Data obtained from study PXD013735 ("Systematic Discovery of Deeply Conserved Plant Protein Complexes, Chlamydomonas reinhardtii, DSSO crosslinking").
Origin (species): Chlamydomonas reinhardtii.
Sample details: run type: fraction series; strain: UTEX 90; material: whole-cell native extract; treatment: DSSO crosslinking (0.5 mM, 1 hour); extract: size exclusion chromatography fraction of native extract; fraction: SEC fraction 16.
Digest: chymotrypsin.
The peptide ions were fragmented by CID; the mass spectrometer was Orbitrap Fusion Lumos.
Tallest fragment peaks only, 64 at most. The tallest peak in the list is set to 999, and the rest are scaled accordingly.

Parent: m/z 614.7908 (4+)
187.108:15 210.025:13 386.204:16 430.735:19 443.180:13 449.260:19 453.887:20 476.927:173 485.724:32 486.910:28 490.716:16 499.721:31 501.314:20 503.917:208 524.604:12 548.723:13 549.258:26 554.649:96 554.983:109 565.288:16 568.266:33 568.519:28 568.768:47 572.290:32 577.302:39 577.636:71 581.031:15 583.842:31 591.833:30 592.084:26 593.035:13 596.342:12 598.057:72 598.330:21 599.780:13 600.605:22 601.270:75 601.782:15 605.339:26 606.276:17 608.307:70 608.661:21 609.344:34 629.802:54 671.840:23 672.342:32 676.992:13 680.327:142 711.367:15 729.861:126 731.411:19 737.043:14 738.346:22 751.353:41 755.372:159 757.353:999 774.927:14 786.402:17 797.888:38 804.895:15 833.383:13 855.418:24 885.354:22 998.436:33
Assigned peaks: 572.290 y10(2+), 629.802 y11(2+) +D, 680.327 y12(2+) +T, 453.887 y12(3+), 729.861 y13(2+) +V, 486.910 y13(3+), 786.402 y14(2+) +I, 524.604 y14(3+), 738.346 y20(3+), 757.353 y21(3+) +G, 568.266 y21(4+), 593.035 y22(4+) +V, 187.108 b2 +SV, 885.354 b9, 443.180 b9(2+), 998.436 b10 +I, 499.721 b10(2+), 549.258 b11(2+) +V, 599.780 b12(2+) +T, 751.353 b22(3+), 490.716 b10-H2O(2+), 568.519 y21(4+) iso1, 568.768 y21(4+) iso2
Best candidate: SVGGEHSC[+57.0215]AIVTDSAGKAHVKC[+57.0215]W
Confidence: probable, 90%
Mods: carbamidomethylation on C8 and carbamidomethylation on C22 | Formula: C103H162N32O34S2 | Calculated monoisotopic mass: 2455.1373 Da | Precursor mass error: -1.3 ppm | Share of listed intensity explained: 51% | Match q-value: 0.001 | Source protein: Regulator of chromosome condensation (CHLRE_08g370900v5, A0A2K3DH76) | Location: 358-380 | Organism: Chlamydomonas reinhardtii | Neutral mass: 2455.134 Da | Residues the ladder does not order: G4-A9, S14-C22